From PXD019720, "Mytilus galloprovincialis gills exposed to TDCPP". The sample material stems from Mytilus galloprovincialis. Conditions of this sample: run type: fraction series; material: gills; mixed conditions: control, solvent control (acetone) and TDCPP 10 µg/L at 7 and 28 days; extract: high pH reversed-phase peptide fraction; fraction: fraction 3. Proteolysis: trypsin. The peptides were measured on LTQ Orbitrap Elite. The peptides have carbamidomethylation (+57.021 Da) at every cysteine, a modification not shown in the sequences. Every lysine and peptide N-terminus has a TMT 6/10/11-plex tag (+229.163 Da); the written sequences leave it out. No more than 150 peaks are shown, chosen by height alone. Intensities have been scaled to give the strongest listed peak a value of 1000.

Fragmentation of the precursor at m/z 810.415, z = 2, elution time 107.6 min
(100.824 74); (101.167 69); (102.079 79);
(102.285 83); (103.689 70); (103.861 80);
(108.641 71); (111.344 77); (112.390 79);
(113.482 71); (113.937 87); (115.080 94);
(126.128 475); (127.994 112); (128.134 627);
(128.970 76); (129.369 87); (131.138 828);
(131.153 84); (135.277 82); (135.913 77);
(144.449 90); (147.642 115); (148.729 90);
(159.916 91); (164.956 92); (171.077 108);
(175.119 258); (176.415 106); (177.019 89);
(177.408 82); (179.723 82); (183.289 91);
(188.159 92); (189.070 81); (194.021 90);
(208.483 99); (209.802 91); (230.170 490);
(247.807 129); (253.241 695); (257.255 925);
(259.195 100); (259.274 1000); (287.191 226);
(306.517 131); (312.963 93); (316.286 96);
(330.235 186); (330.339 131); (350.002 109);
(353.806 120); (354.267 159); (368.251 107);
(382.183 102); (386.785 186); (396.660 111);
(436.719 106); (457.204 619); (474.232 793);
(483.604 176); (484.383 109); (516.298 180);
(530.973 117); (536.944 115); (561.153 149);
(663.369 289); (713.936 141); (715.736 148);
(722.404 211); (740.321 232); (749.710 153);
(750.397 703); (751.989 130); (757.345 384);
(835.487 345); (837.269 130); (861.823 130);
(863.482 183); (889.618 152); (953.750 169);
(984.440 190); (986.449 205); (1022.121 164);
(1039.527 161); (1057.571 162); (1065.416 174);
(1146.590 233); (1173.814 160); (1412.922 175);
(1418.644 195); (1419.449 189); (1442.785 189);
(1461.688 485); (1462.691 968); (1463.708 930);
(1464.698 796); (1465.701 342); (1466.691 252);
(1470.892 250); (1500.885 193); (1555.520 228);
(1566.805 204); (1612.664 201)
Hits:
  GATGFSIPGEP[Oxidation]GER	70%
Neutral mass: 1618.815 Da
Identified fragments: 175.119 [y1]; 474.232 [y4]; 757.345 [y7]; 287.191 [b1]; 516.298 [b4]; 663.369 [b5]; 750.397 [b6]; 863.482 [b7]; 1146.590 [b10]; 457.204 [y4-17]; 740.321 [y7-17]; 259.195 [a1]; 330.235 [a2]; 722.404 [a6]; 835.487 [a7]; 230.170 [whole tag]; 126.128 [reporter]; 128.134 [reporter]; 131.138 [reporter]